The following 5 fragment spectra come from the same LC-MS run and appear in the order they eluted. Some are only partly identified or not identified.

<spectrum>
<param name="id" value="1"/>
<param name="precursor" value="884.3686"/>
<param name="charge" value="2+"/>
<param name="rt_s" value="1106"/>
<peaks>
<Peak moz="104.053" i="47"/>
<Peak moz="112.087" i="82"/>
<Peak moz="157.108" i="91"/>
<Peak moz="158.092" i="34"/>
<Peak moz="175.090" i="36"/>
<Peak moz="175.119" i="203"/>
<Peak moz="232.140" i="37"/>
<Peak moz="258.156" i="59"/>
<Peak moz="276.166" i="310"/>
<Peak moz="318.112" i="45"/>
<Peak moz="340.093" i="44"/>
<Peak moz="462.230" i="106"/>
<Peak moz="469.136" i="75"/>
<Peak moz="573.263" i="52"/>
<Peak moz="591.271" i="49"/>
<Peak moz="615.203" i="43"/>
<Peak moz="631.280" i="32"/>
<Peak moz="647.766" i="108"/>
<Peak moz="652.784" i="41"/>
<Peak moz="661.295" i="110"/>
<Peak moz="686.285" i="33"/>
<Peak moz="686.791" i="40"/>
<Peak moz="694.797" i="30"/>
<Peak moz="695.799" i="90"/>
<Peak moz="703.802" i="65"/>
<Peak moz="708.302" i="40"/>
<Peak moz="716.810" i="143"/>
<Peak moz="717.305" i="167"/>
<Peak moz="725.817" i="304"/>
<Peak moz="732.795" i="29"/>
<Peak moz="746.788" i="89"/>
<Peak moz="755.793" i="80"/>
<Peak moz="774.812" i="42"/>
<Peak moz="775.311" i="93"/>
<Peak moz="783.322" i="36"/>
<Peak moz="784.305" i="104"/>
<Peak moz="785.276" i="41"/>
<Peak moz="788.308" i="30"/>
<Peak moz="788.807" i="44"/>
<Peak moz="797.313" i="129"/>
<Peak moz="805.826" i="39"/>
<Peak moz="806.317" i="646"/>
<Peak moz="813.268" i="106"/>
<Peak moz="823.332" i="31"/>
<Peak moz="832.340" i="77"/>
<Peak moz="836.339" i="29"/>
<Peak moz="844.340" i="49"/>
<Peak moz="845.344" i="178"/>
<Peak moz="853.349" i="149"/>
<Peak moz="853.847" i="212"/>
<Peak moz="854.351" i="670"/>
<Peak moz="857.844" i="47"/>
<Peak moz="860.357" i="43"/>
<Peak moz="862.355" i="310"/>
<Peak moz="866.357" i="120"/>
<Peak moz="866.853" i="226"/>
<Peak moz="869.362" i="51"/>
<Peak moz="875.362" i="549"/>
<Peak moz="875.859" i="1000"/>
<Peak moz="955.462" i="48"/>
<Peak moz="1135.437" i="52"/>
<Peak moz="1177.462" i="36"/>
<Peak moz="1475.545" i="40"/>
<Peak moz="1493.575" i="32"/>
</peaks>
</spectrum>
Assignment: MADEAGSEAHREGETR with a sodium ion in place of a proton (+21.982 Da) (unlocalised)
Confidence: 0.90
Ions assigned:
104.053  imm(M)
112.087  imm(R-NH3)
157.108  y1-H2O
158.092  y1-NH3
175.090  a2
175.119  y1
258.156  y2-H2O
276.166  y2
318.112  b3
462.230  y4
469.136  b4
573.263  y5-H2O
591.271  y5
716.810  y13-H2O^2
717.305  y13-NH3^2
725.817  y13^2
746.788  b14^2
774.812  y14-NH3^2
785.276  a8
788.308  b15-H2O^2
788.807  b15-NH3^2
797.313  b15^2
813.268  b8
875.362  precursor-H2O^2
875.859  precursor-NH3^2
955.462  y8
1177.462  b11
1475.545  b14-NH3

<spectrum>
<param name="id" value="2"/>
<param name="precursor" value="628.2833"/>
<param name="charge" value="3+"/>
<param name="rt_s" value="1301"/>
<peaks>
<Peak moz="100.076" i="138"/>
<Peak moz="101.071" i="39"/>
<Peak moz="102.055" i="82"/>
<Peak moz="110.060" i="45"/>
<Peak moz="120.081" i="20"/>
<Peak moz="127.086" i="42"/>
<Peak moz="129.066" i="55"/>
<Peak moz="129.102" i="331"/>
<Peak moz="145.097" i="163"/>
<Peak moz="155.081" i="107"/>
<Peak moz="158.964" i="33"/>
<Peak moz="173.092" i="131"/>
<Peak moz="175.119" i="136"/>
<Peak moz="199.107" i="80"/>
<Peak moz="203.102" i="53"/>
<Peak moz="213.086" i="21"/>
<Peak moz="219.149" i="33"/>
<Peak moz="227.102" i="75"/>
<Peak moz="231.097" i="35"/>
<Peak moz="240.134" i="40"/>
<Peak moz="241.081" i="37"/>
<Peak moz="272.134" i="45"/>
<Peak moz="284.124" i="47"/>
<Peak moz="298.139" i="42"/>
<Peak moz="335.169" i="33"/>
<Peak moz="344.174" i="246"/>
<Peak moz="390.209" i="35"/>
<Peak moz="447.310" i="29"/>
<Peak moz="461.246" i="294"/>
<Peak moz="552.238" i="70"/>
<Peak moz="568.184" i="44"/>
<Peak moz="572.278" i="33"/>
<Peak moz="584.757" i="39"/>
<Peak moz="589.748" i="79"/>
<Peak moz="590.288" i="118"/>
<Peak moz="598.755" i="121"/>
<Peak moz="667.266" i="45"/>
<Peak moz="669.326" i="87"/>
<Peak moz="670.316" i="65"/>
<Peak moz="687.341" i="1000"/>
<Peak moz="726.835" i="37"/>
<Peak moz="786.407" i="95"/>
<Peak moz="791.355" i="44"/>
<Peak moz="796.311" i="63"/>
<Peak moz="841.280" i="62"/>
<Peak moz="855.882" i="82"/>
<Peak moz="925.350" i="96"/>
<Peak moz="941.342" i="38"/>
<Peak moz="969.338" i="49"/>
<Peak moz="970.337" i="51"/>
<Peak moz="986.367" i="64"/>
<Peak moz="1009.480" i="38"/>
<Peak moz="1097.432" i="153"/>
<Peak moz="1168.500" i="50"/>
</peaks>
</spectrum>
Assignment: ATEEDGSEQKVPEATNR + a sodium ion in place of a proton (+21.982 Da) (site open)
Confidence: 0.90
Ions assigned:
101.071  imm(Q)
102.055  imm(E)
145.097  a2
155.081  b2-H2O
173.092  b2
175.119  y1
199.107  internal-PE-CO
203.102  internal-TE-CO
213.086  internal-TE-H2O
227.102  internal-PE
231.097  internal-TE
272.134  y2-NH3
284.124  b3-H2O
298.139  internal-PEA
335.169  y6-H2O^2
344.174  y6^2
390.209  y3
461.246  y4
572.278  y5-H2O
589.748  b11-H2O^2
590.288  y5
598.755  b11^2
669.326  y12^2
670.316  y6-NH3
687.341  y6
726.835  y13^2
786.407  y7
791.355  y14^2
841.280  b8
855.882  y15^2
941.342  a9
969.338  b9
970.337  b9 iso1
1097.432  b10

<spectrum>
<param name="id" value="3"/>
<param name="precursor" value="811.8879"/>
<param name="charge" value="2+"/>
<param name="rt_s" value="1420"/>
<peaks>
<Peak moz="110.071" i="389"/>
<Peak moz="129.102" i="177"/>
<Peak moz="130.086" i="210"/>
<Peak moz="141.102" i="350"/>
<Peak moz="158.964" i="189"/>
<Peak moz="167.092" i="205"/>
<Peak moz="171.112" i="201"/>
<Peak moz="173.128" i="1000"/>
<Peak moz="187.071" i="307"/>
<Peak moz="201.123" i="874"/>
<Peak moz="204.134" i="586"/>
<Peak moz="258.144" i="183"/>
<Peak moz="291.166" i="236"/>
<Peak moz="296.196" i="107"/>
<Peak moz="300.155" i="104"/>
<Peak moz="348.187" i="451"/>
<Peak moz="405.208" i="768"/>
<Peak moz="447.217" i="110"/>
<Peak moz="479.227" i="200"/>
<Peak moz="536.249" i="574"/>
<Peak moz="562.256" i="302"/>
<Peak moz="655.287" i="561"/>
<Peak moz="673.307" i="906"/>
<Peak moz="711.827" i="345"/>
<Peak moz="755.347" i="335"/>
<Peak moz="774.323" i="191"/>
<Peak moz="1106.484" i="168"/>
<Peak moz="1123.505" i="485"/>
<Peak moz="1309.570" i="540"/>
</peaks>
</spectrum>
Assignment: unknown

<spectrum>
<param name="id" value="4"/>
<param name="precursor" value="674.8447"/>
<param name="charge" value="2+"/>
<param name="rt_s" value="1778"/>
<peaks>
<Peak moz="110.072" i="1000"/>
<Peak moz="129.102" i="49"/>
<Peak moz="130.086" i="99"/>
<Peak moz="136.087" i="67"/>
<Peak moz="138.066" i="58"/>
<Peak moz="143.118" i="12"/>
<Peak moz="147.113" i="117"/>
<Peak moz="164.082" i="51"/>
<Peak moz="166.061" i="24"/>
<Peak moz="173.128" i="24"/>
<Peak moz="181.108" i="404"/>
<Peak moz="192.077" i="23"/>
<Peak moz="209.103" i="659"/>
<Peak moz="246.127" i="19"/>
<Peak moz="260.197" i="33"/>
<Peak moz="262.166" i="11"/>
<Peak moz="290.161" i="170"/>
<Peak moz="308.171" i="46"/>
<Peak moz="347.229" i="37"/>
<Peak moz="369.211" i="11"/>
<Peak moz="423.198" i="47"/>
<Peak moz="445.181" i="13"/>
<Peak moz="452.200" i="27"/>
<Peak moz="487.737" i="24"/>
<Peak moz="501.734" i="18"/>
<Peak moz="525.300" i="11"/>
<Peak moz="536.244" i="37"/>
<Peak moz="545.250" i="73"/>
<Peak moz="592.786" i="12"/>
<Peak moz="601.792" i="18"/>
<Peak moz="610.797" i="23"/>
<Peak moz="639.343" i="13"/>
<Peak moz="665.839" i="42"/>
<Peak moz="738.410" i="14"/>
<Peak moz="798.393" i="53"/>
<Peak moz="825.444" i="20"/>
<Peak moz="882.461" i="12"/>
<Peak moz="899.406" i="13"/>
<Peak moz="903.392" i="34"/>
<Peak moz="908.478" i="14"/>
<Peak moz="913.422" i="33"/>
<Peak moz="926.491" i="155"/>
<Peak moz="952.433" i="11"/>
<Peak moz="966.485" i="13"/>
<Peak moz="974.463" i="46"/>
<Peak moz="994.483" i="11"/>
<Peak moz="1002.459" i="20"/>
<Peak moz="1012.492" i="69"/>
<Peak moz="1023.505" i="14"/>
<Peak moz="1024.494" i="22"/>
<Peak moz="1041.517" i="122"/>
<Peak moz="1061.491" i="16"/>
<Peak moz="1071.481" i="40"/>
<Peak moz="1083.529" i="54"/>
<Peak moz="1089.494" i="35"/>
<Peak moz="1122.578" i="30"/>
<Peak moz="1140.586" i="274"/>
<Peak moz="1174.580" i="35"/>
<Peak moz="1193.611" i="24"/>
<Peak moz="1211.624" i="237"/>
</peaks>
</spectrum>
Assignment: unknown

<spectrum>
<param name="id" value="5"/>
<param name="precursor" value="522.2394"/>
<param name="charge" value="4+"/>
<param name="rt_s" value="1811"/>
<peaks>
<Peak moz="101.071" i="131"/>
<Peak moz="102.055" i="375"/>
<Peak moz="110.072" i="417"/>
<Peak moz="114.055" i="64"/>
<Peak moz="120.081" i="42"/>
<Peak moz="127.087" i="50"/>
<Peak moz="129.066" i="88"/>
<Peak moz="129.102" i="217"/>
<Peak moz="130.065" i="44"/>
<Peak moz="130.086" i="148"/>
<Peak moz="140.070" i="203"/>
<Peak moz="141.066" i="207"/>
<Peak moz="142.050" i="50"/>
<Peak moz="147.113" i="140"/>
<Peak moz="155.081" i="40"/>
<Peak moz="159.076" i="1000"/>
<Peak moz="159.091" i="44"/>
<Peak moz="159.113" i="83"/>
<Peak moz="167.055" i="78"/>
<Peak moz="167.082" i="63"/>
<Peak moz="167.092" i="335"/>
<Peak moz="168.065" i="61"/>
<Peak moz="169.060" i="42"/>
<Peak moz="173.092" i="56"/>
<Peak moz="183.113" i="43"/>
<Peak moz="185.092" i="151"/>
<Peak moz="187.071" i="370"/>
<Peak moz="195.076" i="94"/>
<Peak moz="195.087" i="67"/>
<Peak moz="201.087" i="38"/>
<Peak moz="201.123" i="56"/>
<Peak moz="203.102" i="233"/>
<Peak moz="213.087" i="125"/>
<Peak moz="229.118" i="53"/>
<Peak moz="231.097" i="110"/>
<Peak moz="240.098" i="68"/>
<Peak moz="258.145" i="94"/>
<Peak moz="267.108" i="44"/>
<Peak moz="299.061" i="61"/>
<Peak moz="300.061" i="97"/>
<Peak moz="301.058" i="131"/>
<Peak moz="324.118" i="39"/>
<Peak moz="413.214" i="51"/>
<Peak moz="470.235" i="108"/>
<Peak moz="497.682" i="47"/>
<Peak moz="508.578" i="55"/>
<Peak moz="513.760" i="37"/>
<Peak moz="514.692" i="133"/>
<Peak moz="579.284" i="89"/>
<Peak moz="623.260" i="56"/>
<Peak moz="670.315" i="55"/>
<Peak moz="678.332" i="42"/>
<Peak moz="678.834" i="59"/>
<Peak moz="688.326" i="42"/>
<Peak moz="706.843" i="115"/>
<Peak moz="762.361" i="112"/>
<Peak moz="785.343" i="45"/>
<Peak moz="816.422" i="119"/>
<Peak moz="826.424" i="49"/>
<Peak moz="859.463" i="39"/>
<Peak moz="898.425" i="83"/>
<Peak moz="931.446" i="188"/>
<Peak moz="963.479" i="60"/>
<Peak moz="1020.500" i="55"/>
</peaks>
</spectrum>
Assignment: DAETEQGPTHGHGWLH(cam)EK
Confidence: 0.65
Ions assigned:
101.071  imm(Q)
102.055  imm(E)
110.072  imm(H)
129.102  y1-H2O
130.086  y1-NH3
147.113  y1
159.076  a2
159.091  imm(W)
169.060  b2-H2O
187.071  b2
258.145  y2-H2O
470.235  y3
579.284  y9^2
678.332  y11^2
678.834  y11^2 iso1
706.843  y12^2
762.361  y13-NH3^2
826.424  y6
963.479  y7
1020.500  y8

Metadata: Sample: Mus musculus. The study used heparin affinity proteomics to identify heparin-binding proteins in pancreas and plasma of normal mice and mice with caerulein-induced acute pancreatitis. This dataset covers the heparin-bound fraction of plasma from normal mice and mice with acute pancreatitis. Citrated plasma diluted, heparin affinity chromatography, 2 M NaCl eluate adsorbed on StrataClean beads, on-bead trypsin digestion, yeast enolase spike; nanoLC C18 2 h gradient, Q Exactive top10 data-dependent acquisition, Top3 label-free quantification. Recorded for this sample: strain: CD1; material: plasma; extract: heparin-bound fraction; health: normal pancreas. The protein sample was treated with trypsin for digestion. Measurements were performed with Q Exactive as the instrument.